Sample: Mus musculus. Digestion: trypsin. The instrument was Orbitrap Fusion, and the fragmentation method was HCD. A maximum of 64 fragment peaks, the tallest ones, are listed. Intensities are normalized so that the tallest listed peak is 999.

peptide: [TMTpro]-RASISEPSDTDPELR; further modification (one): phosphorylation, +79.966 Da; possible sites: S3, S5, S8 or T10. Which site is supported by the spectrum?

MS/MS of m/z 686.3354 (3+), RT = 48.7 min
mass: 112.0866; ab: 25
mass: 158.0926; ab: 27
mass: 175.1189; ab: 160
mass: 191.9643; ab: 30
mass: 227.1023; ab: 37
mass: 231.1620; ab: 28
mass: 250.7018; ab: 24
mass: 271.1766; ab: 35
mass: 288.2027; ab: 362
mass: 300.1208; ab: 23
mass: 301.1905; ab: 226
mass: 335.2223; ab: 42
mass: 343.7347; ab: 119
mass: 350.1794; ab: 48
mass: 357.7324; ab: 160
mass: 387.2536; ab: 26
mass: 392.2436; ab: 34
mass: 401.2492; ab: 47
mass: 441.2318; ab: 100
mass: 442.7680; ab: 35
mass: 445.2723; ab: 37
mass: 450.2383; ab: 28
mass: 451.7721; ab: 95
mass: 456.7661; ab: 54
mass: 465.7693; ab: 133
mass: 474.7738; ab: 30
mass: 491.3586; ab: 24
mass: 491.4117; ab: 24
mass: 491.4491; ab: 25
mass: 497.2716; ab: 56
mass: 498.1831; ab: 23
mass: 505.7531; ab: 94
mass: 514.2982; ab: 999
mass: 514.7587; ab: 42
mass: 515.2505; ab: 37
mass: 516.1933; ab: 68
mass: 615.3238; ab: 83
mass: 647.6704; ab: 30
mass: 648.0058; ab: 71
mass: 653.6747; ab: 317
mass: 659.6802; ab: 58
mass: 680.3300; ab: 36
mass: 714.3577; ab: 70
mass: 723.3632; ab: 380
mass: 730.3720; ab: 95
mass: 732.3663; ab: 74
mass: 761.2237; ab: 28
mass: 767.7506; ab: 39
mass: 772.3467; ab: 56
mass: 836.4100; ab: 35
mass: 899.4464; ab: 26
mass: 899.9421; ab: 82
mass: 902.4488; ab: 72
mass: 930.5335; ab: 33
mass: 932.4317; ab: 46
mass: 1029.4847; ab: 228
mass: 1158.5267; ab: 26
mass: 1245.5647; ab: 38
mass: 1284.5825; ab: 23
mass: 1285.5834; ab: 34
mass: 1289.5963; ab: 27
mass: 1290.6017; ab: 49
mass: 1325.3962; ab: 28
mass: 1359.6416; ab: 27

The site is S3, that is, [TMTpro]-RAS[Phospho]ISEPSDTDPELR. With the modification on S3 there is a fit to b3^2+ at 350.1794 and y11 at 1245.5647; with it on S5 there is not. S3 accounts for b3^2+ at 350.1794, y8 at 932.4317 and y9 at 1029.4847, which S8 cannot do. The site that agrees with b3^2+ at 350.1794, y6 at 730.3720 and y9 at 1029.4847 is S3 and not T10.

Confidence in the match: 99%
Fragment matches:
175.1189 → y1 +R
288.2027 → y2 +L
514.2982 → y4 +PE
730.3720 → y6 +TD
932.4317 → y8 +SD
1029.4847 → y9 +P
515.2505 → y9^2+
1158.5267 → y10 +E
1245.5647 → y11 +S
231.1620 → b1^2+ +[TMTpro]-R
350.1794 → b3^2+ +AS[Phospho]
450.2383 → b5^2+ +IS
514.7587 → b6^2+ +E
772.3467 → b11^2+
158.0926 → y1-NH3
271.1766 → y2-NH3
497.2716 → y4-NH3
301.1905 → b3-H3PO4^2+
357.7324 → b4-H3PO4^2+
401.2492 → b5-H3PO4^2+
441.2318 → b5-H2O^2+
930.5335 → b6-H3PO4
465.7693 → b6-H3PO4^2+
505.7531 → b6-H2O^2+
615.3238 → b9-H3PO4^2+
723.3632 → b11-H3PO4^2+
836.4100 → b13-H3PO4^2+
653.6747 → prec-H3PO4^3+
680.3300 → prec-H2O^3+
227.1023 → internal EP
300.1208 → internal PSD
516.1933 → internal PSDTD
112.0866 → immonium R-NH3